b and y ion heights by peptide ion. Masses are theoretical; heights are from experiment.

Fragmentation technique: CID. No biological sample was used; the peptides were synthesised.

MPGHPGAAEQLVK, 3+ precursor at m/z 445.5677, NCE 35
{408.2347, 2} y8++, {423.1809, 8} b4+, {424.6896, 2} b9++, {456.7611, 21} y9++
{487.3239, 2} y4+, {525.2905, 2} y10++, {545.2609, 2} b11++, {553.8013, 7} y11++
{594.7952, 1} b12++, {602.3276, 100} y12++, {687.4036, 1} y6+, {912.5149, 3} y9+

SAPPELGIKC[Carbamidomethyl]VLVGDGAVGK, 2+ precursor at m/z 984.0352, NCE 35
{303.2027, 1} y3+, {374.2398, 2} y4+, {431.2613, 9} y5+, {537.7842, 2} y11++
{546.2882, 2} y6+, {576.8077, 2} b11++, {595.3086, 3} b6+, {603.3097, 10} y7+
{633.3497, 1} b12++, {652.3301, 3} b7+, {702.3781, 6} y8+, {711.3947, 2} b14++
{743.4265, 4} y15++, {765.4141, 5} b8+, {768.9081, 3} b15++, {807.9478, 8} y16++
{815.4622, 5} y9+, {832.9374, 3} b17++, {856.4742, 4} y17++, {882.4717, 3} b18++
{893.5091, 4} b9+, {905.0005, 100} y18++, {910.9824, 5} b19++, {914.5306, 4} y10+
{940.5192, 6} y19++, {1053.5398, 2} b10+, {1074.5612, 5} y11+, {1152.6082, 4} b11+
{1202.6561, 8} y12+, {1265.6923, 4} b12+, {1315.7402, 3} y13+, {1364.7606, 6} b13+
{1372.7617, 8} y14+, {1421.7821, 3} b14+, {1485.8457, 2} y15+, {1536.8091, 9} b15+
{1614.8883, 1} y16+, {1664.8677, 2} b17+, {1711.9412, 3} y17+, {1763.9360, 2} b18+

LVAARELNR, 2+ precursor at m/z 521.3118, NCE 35
{175.1190, 46} y1+, {213.1598, 38} b2+, {256.1712, 2} b5++, {284.1969, 15} b3+
{289.1619, 10} y2+, {344.1985, 6} y5++, {355.2340, 6} b4+, {377.2345, 2} b7++
{379.7170, 12} y6++, {402.2459, 77} y3+, {415.2356, 33} y7++, {434.2560, 8} b8++
{464.7698, 40} y8++, {511.3351, 38} b5+, {531.2885, 35} y4+, {640.3777, 56} b6+
{687.3896, 6} y5+, {753.4617, 25} b7+, {758.4268, 4} y6+, {829.4639, 10} y7+
{867.5047, 100} b8+, {928.5323, 2} y8+

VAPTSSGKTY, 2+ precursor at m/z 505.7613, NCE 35
{171.1128, 2} b2+, {182.0812, 1} y1+, {283.1288, 1} y2+, {415.2243, 2} b9++
{420.7085, 100} y8++, {456.2453, 2} b5+, {468.2453, 1} y4+, {555.2773, 2} y5+
{642.3093, 3} y6+, {728.3937, 1} b8+, {829.4414, 2} b9+, {840.4098, 9} y8+

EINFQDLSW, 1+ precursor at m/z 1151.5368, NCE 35
{357.1768, 1} b3+, {504.2453, 5} b4+, {632.3038, 11} b5+, {648.2988, 6} y5+
{747.3308, 26} b6+, {795.3672, 5} y6+, {860.4149, 85} b7+, {909.4101, 8} y7+
{947.4469, 100} b8+

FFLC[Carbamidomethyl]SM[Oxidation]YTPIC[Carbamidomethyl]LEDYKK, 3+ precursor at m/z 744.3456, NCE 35
{295.1441, 10} b2+, {408.2282, 4} b3+, {438.2711, 2} y3+, {478.2313, 2} y7++
{553.2980, 1} y4+, {568.2588, 3} b4+, {583.2997, 8} y9++, {633.8235, 4} y10++
{682.3406, 2} y5+, {715.3552, 5} y11++, {788.8729, 5} y12++, {795.4247, 2} y6+
{802.3262, 2} b6+, {832.3889, 30} y13++, {912.4043, 54} y14++, {955.4553, 3} y7+
{965.3896, 2} b7+, {968.9463, 100} y15++, {1042.4805, 5} y16++, {1066.4373, 2} b8+
{1165.5922, 5} y9+

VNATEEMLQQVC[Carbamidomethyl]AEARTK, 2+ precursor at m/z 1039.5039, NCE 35
{404.2616, 8} y3+, {475.2987, 40} y4+, {515.2460, 4} b5+, {531.7717, 1} y9++
{595.8010, 3} y10++, {604.3413, 19} y5+, {644.2886, 4} b6+, {652.3430, 1} y11++
{675.3784, 27} y6+, {717.8632, 5} y12++, {775.3291, 12} b7+, {782.3845, 19} y13++
{835.4091, 100} y7+, {846.9058, 13} y14++, {888.4131, 20} b8+, {897.4297, 26} y15++
{915.9273, 3} b16++, {932.9482, 39} y16++, {934.4775, 70} y8+, {966.4511, 8} b17++
{989.9697, 15} y17++, {1016.4717, 24} b9+, {1062.5360, 66} y9+, {1144.5303, 19} b10+
{1190.5946, 75} y10+, {1243.5988, 16} b11+, {1303.6787, 52} y11+, {1403.6294, 3} b12+
{1434.7192, 38} y12+, {1474.6665, 4} b13+, {1563.7617, 23} y13+, {1603.7091, 5} b14+
{1674.7462, 4} b15+, {1692.8043, 8} y14+, {1793.8521, 2} y15+, {1830.8473, 4} b16+
{1864.8892, 1} y16+, {1931.8950, 2} b17+

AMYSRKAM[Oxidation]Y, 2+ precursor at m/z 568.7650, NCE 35
{182.0812, 3} y1+, {203.0849, 27} b2+, {264.6280, 1} y4++, {329.1166, 8} y2+
{366.1482, 3} b3+, {369.1918, 2} b6++, {386.1945, 5} y6++, {400.1537, 5} y3+
{404.7104, 5} b7++, {453.1802, 4} b4+, {467.7262, 52} y7++, {478.2281, 100} b8++
{528.2487, 78} y4+, {533.2465, 28} y8++, {609.2814, 4} b5+, {684.3497, 5} y5+
{737.3763, 17} b6+, {771.3818, 15} y6+, {808.4134, 69} b7+, {934.4451, 18} y7+
{955.4488, 4} b8+

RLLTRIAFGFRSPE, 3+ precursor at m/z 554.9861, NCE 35
{242.6657, 1} b4++, {245.1132, 22} y2+, {270.1924, 2} b2+, {320.7163, 30} b5++
{332.1452, 6} y3+, {346.6718, 2} y6++, {377.2583, 4} b6++, {383.2765, 9} b3+
{412.7769, 8} b7++, {420.2060, 5} y7++, {484.3242, 9} b4+, {486.3111, 6} b8++
{488.2463, 13} y4+, {512.2665, 100} y9++, {514.8218, 13} b9++, {588.3560, 16} b10++
{590.3171, 3} y10++, {635.3148, 11} y5+, {640.4253, 5} b5+, {666.4066, 13} b11++
{692.3362, 68} y6+, {697.3830, 39} y12++, {709.9226, 4} b12++, {753.9250, 63} y13++
{758.4490, 13} b13++, {839.4046, 27} y7+, {910.4418, 15} y8+, {1023.5258, 14} y9+